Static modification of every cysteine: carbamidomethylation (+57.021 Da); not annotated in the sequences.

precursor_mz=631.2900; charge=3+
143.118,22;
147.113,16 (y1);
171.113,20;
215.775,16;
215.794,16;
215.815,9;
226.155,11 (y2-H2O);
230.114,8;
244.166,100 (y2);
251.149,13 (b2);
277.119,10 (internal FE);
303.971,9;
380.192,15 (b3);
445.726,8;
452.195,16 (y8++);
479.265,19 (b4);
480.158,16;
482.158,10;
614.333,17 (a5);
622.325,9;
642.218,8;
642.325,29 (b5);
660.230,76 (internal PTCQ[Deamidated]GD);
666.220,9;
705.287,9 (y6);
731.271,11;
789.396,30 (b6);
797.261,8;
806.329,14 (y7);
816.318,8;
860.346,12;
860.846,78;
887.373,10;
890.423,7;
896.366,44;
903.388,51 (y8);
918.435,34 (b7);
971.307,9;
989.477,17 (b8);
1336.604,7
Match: LHEVYFEAPTCQ[Deamidated]GDPK (strong, 95%)
Elemental formula: C84H122N20O28S
Monoisotopic mass: 1890.8458 Da
Precursor mass error: +1.2 ppm
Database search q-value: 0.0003
Protein match: Synaptophysin (SYP, P20488)
Taxon: Bos taurus
Observed mass: 1890.848 Da
Residues whose order the peaks leave open: L1-H2, C11-D14

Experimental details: Source organism: Bos taurus. The study asks how a high versus moderate plane of nutrition from 2 to 12 weeks of age affects the proteome of the hypothalamic arcuate nucleus in dairy bull calves, in the context of earlier reproductive development. Arcuate nucleus tissue was collected at 12 weeks of age from calves in both diet groups and analysed by label-free proteomics, alongside miRNA and mRNA sequencing. Recorded for this sample: material: hypothalamic arcuate nucleus. Protease for the digest: trypsin. Acquisition: HCD on Q Exactive HF.